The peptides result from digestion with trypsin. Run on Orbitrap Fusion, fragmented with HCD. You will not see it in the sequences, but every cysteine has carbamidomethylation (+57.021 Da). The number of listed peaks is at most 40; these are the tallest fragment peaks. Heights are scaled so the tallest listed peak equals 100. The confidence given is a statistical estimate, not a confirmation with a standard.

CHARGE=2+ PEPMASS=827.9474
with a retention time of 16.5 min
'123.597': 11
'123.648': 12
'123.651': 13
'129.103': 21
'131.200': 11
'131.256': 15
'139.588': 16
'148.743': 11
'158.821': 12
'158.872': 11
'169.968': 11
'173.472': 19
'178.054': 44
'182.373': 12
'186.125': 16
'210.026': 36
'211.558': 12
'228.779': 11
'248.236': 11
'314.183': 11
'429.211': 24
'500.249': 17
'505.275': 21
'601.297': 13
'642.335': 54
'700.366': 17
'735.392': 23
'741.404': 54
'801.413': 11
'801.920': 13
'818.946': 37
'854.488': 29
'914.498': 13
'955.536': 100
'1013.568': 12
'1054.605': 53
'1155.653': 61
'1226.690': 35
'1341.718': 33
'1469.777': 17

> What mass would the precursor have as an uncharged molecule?
Multiplying (m/z − 1.00728) by 2 gives a neutral mass of 1653.880 Da.

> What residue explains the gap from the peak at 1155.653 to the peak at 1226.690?
The gap equals 71.037 and corresponds to alanine (A), which has a residue mass of 71.037.

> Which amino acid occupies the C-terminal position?
Arginine, written R.

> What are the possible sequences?
GKGADATVTIVHTQTR
ID confidence: firm, 99%

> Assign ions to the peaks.
  955.54 y8
  1155.65 y10
  741.40 y6
  642.34 y5
  1054.61 y9
  818.95 parent-H2O++
  1226.69 y11
  1341.72 y12
  854.49 y7
  429.21 b5
  735.39 y14++
  505.28 y4
  1469.78 y14
  500.25 b6
  700.37 b8
  186.13 b2
  601.30 b7
  914.50 b10
  1013.57 b11
  801.41 b9
  314.18 b4

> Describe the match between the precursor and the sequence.
The deviation from the calculated m/z of 827.9472 is +0.3 ppm.

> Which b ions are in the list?
b2, b4, b5, b6, b7, b8, b9, b10 and b11.

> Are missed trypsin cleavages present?
The number of missed sites is 1: after K2.

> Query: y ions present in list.
y4, y5, y6, y7, y8, y9, y10, y11, y12 and y14.